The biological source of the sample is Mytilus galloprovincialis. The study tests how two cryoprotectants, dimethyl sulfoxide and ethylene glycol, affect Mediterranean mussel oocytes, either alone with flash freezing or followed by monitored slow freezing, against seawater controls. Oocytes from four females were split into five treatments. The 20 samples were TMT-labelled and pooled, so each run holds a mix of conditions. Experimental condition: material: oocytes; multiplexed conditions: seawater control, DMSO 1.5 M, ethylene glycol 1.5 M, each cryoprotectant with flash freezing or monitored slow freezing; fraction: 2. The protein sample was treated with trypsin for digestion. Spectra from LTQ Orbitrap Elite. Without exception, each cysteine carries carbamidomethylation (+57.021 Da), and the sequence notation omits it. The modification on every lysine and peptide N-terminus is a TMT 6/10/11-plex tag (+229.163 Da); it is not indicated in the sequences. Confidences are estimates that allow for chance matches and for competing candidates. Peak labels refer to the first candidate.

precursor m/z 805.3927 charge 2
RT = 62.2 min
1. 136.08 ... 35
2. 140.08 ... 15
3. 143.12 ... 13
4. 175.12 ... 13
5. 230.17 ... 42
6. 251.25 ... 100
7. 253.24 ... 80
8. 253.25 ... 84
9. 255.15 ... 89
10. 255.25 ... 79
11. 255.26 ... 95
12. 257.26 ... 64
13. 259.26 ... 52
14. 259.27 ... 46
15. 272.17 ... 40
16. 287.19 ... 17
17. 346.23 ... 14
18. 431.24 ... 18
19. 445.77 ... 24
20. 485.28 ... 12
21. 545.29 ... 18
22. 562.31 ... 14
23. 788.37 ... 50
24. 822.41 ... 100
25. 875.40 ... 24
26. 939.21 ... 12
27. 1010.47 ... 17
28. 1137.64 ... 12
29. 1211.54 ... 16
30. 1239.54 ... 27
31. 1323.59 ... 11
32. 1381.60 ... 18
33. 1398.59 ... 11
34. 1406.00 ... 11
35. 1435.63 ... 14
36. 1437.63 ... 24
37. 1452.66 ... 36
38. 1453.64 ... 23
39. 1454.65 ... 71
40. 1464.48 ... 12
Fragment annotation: y1 +R 175.12, y2 +P 272.17, y5 +GGV 485.28, y8 +SYS 822.41, y13 1323.59, b1 +G 287.19, b3 +SG 431.24, b4 +N 545.29, b6 +QD 788.37, b7 +S 875.40, b11 1239.54, y2-17 255.15, a2 346.23, a11 1211.54, imm Y 136.08, tag ion 230.17
Sequences that fit: {"GSGNQDSYSGGVPR": 0.99}
Theoretical neutral mass: 1608.7695 Da
Precursor error: +0.8 ppm
Explained intensity: 36%
Cleavages seen: 9 of 13
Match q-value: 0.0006
Protein: Polypeptide N-acetylgalactosaminyltransferase (MGAL_10B045222, A0A8B6CLX0)
Protein's organism: Mytilus galloprovincialis
Precursor neutral mass: 1608.771 Da
Stretches of unproven order: S2-G3, Q5-D6, Y8-S9